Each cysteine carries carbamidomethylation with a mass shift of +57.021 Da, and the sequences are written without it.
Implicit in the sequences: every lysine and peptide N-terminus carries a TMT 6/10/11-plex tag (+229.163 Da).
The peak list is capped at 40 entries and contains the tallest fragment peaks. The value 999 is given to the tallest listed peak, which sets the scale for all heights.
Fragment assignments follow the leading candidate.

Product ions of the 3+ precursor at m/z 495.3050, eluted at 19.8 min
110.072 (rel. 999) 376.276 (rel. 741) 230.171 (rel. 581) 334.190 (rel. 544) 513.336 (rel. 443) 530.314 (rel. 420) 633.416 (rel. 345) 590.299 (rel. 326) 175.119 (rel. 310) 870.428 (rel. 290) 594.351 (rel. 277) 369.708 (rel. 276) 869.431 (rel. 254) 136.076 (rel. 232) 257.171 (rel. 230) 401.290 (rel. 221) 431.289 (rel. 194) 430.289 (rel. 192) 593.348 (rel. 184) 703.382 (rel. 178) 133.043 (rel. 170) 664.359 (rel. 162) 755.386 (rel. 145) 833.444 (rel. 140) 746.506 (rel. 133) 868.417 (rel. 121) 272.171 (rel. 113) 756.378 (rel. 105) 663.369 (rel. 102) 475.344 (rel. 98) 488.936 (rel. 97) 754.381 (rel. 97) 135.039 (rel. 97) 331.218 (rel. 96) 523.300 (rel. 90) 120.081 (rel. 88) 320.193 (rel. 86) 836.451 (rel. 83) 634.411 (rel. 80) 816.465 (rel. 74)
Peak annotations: y1 +K = 376.276, y2 +V = 475.344, y4 +GT = 633.416, y5 +I = 746.506, b4 = 530.314, b5++ +H = 334.190, b6++ +A = 369.708, immonium H = 110.072, intact tag = 230.171
First choice: AASAHAIGTVK
Confidence in the match: confident
Close rivals: none
Mods: only the fixed ones
Theoretical neutral mass: 1482.8924 Da
Explained intensity: 44%
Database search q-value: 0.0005
Species: Rattus norvegicus
Stretches of unproven order: A1-A4, G8-T9

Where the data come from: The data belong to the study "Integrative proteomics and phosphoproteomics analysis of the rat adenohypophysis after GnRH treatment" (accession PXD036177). Biological source: Rattus norvegicus. Sample conditions: material: adenohypophysis; multiplexed conditions: negative control and GnRH (gonadorelin) treated. The proteins underwent trypsin digestion. Instrument used: Q Exactive HF. Fragmentation used: HCD.